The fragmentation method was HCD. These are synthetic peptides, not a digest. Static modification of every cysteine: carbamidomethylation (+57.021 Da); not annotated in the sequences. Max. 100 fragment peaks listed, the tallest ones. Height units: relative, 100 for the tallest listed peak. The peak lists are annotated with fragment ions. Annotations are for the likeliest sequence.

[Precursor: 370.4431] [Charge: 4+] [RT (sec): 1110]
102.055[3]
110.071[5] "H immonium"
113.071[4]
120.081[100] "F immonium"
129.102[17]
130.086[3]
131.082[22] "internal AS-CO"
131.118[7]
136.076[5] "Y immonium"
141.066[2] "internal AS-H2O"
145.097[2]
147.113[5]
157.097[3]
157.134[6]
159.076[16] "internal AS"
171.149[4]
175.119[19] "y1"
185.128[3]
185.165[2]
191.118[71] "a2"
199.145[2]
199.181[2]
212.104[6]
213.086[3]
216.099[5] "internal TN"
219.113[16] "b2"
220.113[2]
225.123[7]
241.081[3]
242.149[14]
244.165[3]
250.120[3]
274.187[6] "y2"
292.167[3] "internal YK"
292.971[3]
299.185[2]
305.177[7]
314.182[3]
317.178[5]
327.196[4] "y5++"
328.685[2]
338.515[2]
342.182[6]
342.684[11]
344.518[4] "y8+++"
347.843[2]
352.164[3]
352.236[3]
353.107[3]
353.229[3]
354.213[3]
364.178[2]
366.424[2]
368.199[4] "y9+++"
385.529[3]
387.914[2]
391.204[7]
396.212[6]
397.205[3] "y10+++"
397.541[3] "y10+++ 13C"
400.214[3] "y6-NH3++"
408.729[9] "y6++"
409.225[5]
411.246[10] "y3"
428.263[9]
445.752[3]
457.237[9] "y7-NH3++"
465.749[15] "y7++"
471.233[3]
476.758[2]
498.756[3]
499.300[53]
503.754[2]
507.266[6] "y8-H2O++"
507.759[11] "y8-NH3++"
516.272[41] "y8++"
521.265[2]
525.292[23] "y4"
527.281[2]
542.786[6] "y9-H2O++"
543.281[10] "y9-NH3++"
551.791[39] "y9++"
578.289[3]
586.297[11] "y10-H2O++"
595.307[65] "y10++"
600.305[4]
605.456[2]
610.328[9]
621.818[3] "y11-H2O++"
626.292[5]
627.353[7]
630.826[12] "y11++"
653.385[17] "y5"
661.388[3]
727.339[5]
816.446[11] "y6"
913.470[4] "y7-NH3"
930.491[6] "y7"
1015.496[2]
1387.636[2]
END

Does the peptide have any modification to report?
The answer is no.

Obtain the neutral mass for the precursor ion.
Evaluating 4 × (m/z − 1.00728) gives 1477.743 Da.

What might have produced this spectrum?
  AFASATNYKNHVR	99%

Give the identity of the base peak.
It is F immonium at m/z 120.081: the immonium ion of phenylalanine.

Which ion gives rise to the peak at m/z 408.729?
That peak, m/z 408.729, is y6++: the last 6 residues (YKNHVR), charge 2+.

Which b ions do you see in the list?
b2.